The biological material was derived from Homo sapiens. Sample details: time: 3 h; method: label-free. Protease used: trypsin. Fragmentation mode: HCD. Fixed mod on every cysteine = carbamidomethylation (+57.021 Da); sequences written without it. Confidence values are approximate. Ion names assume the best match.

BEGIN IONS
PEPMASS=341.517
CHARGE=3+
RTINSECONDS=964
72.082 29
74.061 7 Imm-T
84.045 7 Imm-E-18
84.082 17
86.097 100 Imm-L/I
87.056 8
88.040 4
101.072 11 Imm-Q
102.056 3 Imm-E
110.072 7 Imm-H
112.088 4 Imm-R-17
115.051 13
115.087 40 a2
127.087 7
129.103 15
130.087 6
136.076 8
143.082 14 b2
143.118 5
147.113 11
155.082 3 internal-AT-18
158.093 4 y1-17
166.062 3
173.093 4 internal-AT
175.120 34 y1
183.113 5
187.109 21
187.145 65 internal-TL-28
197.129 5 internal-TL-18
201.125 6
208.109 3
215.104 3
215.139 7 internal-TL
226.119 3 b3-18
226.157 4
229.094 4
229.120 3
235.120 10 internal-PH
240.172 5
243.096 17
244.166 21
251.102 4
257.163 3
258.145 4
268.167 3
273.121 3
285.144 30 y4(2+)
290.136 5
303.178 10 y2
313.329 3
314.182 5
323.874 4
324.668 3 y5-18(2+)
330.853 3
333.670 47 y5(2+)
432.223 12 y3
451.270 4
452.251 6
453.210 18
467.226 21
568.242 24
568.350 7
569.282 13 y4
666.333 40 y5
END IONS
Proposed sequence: AATLPHEQR
Confidence: 99%
PTMs: none
Chemical formula: C43H71N15O14
Calculated mass: 1021.5305 Da
Explained intensity: 59%
Bond coverage: 6 of 8
Protein: Alpha- and gamma-adaptin-binding protein p34 (AAGAB, Q6PD74)
Measured neutral mass: 1021.529 Da